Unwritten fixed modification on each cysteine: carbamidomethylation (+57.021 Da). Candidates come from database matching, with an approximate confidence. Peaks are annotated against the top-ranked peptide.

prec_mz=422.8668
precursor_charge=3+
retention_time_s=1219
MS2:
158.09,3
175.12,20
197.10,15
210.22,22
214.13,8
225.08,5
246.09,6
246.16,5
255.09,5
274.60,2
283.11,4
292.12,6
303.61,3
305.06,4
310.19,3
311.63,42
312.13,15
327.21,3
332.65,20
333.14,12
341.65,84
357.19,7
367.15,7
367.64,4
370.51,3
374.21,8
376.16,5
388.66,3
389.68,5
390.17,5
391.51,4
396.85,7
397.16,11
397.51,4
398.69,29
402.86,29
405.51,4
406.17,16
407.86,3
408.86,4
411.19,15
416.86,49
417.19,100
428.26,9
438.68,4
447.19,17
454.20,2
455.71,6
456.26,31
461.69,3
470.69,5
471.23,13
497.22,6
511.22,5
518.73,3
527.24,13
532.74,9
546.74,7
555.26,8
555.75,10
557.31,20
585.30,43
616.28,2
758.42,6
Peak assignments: nothing assigned
Sequences that fit: unidentified
Observed mass: 1265.579 Da

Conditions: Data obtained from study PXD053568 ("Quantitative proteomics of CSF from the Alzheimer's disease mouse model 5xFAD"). The sample was prepared from Mus musculus. Sample conditions: material: cerebrospinal fluid. Proteins were cut into peptides with trypsin. Mass spectrometer Q Exactive HF, fragmentation HCD.